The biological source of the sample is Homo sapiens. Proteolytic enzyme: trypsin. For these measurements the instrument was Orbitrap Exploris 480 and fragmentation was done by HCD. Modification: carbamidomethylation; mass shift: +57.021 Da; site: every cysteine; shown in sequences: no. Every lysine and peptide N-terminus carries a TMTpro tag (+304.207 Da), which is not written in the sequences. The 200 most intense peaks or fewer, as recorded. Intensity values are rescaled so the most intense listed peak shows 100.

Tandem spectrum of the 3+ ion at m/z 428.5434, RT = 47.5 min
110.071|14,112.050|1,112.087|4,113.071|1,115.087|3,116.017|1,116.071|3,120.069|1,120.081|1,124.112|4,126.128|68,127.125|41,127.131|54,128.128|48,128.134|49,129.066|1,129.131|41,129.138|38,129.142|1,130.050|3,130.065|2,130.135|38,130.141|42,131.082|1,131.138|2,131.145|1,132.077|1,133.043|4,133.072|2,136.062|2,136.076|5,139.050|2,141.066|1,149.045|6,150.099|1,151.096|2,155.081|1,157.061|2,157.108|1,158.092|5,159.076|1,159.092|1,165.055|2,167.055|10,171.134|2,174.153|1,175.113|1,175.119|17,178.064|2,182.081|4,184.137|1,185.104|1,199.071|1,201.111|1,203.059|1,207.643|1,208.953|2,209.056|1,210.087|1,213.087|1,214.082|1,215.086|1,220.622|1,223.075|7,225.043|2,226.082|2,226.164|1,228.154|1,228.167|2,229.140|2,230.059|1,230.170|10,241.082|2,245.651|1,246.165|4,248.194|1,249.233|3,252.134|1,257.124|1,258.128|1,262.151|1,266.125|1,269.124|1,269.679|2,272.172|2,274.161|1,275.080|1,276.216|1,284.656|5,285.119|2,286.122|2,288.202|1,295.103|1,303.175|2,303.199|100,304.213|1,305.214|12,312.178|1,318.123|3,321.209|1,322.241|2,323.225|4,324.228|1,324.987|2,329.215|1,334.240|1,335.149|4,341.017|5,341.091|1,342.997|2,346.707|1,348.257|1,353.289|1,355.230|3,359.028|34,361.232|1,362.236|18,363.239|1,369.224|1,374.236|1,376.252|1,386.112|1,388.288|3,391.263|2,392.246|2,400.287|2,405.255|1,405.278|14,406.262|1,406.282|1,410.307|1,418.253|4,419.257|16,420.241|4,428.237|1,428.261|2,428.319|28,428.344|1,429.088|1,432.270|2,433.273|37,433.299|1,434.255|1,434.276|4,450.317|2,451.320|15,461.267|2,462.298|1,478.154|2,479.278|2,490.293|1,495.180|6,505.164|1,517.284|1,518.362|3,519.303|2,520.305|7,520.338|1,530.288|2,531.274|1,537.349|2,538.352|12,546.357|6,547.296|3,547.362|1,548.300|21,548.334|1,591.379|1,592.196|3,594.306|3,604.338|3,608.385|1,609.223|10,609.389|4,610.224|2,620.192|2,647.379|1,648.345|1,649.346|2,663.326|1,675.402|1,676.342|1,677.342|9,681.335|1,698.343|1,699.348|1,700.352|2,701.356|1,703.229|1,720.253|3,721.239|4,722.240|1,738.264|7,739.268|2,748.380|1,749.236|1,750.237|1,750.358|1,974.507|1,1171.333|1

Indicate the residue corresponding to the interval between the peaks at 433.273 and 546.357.
The observed gap, 113.084, agrees with the residue mass of leucine or isoleucine (L/I), 113.084.

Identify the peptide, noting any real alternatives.
GAIENCCR - very high, 99%

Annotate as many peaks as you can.
tag reporter at 126.13 | tag reporter at 127.13 | tag reporter at 128.13 | tag reporter at 128.13 | tag reporter at 130.14 | tag reporter at 127.13 | tag reporter at 129.13 | tag reporter at 130.14 | tag reporter at 129.14 | b2+ at 433.27 | b1+ at 362.24 | y1+ at 175.12 | a2+ at 405.28 | whole tag at 305.21 | y4+ at 609.22 | y5+ at 738.26 | b3+ at 546.36 | y3+ at 495.18 | y1-NH3+ at 158.09 | imm C(cam) at 133.04 | imm R-NH3 at 112.09 | y2+ at 335.15 | b2+ M+1 at 434.28 | y5-NH3+ at 721.24 | a3+ at 518.36 | y4-NH3+ at 592.20 | y5-H2O+ at 720.25 | y2-NH3+ at 318.12 | tag reporter at 131.14 | y4+ M+1 at 610.22 | y5+ M+1 at 739.27 | y3-NH3+ at 478.15 | tag reporter at 131.15 | tag reporter at 129.14 | b3+ M+1 at 547.36 | a2+ M+1 at 406.28 | b4+ at 675.40 | y5-NH3+ M+1 at 722.24 | y1-H2O+ at 157.11 | b1+ M+1 at 363.24 | a1+ at 334.24

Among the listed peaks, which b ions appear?
b1, b2, b3 and b4.

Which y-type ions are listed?
y1, y2, y3, y4 and y5.

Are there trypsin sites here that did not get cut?
None present.